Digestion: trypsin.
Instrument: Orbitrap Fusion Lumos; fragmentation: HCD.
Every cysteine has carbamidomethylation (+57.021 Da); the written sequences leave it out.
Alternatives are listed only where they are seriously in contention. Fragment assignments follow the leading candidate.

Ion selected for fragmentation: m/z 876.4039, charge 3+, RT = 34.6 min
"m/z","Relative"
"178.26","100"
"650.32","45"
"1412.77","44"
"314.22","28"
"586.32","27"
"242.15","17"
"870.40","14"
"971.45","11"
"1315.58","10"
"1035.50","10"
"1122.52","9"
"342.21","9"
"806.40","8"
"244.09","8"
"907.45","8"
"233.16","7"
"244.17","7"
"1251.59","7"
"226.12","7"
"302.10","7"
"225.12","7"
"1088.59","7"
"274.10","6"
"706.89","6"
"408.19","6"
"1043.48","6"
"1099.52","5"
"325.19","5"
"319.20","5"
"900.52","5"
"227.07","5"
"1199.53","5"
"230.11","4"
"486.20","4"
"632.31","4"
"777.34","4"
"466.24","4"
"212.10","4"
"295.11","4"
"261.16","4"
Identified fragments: {"y3 +TAK": 319.20, "y4 +M(ox)": 466.24, "y6 +PS": 650.32, "y8 +GY": 870.40, "y9 +T": 971.45, "y11 +GA": 1099.52, "y13 +SE": 1315.58, "b2 +IQ": 242.15, "b7": 777.34, "b10 +KM(ox)F": 1199.53, "y6-CH4SO": 586.32, "y6-H2O": 632.31, "y8-CH4SO": 806.40, "y9-CH4SO": 907.45, "y13-CH4SO": 1251.59, "b2-NH3": 225.12, "internal GAT-H2O": 212.10, "internal GAT": 230.11, "internal SEG": 274.10, "internal DGE": 302.10, "internal M(ox)FI": 408.19}
Rank 1: IQDGEYAKM(ox)FISEGATGYPSM(ox)TAK
Confidence: 90%
Other possibilities: nothing close
Mods: oxidation on M9 and oxidation on M21
Theoretical neutral mass: 2626.1931 Da
Error: -1.2 ppm
Backbone bonds with an ion: 10 of 23
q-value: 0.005
Order taken from the database: I1-Q2, D3-A7, K8-F10, S12-E13, G14-A15, G17-Y18, P19-S20, T22-K24